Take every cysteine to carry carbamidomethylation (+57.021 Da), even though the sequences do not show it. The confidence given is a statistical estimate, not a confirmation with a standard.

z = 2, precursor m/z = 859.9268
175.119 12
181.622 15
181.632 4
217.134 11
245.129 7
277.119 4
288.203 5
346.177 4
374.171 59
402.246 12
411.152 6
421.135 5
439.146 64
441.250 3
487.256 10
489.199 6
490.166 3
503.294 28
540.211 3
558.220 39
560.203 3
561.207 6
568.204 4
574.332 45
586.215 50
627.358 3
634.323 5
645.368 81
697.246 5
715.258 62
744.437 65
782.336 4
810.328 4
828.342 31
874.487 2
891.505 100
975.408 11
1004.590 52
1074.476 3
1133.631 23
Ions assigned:
- y1, 175.119
- int. PF-CO, 217.134
- int. PF, 245.129
- int. FE, 277.119
- y2, 288.203
- int. PFE, 374.171
- y3, 402.246
- a4, 411.152
- b4-H2O, 421.135
- b4, 439.146
- int. PFEL, 487.256
- int. DPFE, 489.199
- y4, 503.294
- a5, 558.220
- b5-H2O, 568.204
- y5, 574.332
- b5, 586.215
- y6-H2O, 627.358
- int. PFELF, 634.323
- y6, 645.368
- b6-H2O, 697.246
- b6, 715.258
- y7, 744.437
- b7-H2O, 810.328
- b7, 828.342
- y8-NH3, 874.487
- y8, 891.505
- b8, 975.408
- y9, 1004.590
- b9, 1074.476
- y10, 1133.631
Leading candidate: [Gln->pyro-Glu]-QDDPFELFVAATNIR 0.95
Molecular formula: C78H115N19O25; Matched intensity: 95%; Protein match: RNA cytidine acetyltransferase (Nat10, G3GYY4); Location: 89-103; Order not fixed by the main ion series: Q1-P4

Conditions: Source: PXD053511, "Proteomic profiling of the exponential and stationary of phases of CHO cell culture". Origin (species): Cricetulus griseus. Sample conditions: strain: CHO-K1GS (non-antibody producing); material: cell pellet; medium: CD FortiCHO with 4 mM L-glutamine; treatment: cycloheximide before harvest; dose: 100 µg/ml for 5 min; time: 96 h (exponential phase). Enzymatic digestion was performed using trypsin. Spectra were recorded on Orbitrap Eclipse using HCD fragmentation.